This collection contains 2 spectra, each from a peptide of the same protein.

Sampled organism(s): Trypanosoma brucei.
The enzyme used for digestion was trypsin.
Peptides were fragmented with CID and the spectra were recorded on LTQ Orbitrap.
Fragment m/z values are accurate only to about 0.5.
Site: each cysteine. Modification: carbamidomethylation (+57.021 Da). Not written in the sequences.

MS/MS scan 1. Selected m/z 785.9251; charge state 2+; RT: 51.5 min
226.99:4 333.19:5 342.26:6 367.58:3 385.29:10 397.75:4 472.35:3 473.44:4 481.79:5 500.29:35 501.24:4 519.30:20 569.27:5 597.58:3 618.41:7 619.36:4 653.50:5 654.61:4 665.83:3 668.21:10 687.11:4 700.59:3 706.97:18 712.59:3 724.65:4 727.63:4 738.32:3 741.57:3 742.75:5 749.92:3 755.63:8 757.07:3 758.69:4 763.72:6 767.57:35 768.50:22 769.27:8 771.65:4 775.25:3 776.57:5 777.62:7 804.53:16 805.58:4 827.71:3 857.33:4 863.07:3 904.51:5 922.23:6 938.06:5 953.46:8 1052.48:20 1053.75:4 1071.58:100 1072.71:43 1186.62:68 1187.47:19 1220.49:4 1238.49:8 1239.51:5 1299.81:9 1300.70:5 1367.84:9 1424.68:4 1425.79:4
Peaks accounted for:
333.19  y3
519.30  y4
618.41  y5
804.53  y7
1071.58  y10
1186.62  y11
1299.81  y12
706.97  y13++
385.29  b4
500.29  b5
668.21  b7
767.57  b8
953.46  b10
1052.48  b11
1367.84  b13
1424.68  b14
1053.75  y10-H2O
472.35  a5
569.27  a6
768.50  b8 13C
805.58  y7 13C
1072.71  y10 13C
1187.47  y11 13C
1300.70  y12 13C
1425.79  b14 13C
Match: SALLDPAVSVVWEGK (99%)

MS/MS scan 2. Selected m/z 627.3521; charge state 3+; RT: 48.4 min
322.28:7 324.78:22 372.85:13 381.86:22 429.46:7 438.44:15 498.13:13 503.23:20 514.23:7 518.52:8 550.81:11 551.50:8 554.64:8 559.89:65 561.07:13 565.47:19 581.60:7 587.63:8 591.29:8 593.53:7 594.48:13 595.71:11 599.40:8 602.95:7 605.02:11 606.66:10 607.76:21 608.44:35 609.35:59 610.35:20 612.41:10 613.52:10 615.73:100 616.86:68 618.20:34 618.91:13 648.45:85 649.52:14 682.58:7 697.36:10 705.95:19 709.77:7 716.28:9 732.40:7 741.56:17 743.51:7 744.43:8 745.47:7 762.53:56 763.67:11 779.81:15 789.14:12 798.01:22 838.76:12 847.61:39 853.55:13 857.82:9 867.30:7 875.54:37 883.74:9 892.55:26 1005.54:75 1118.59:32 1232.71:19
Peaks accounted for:
322.28  y2
648.45  y5
324.78  y5++
762.53  y6
875.54  y7
705.95  y12++
741.56  y13++
798.01  y14++
847.61  y15++
565.47  y15+++
892.55  b9
1005.54  b10
503.23  b10++
1118.59  b11
559.89  b11++
1232.71  b12
716.28  b14++
853.55  b16++
744.43  y6-H2O
732.40  y13-H2O++
789.14  y14-H2O++
838.76  y15-H2O++
649.52  y5 13C
763.67  y6 13C
Match: SVVLAGDHILLNPTQFR (99%)

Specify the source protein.
ATP-dependent DEAD/H RNA helicase, putative (Tb03.48O8.220, Q582X2).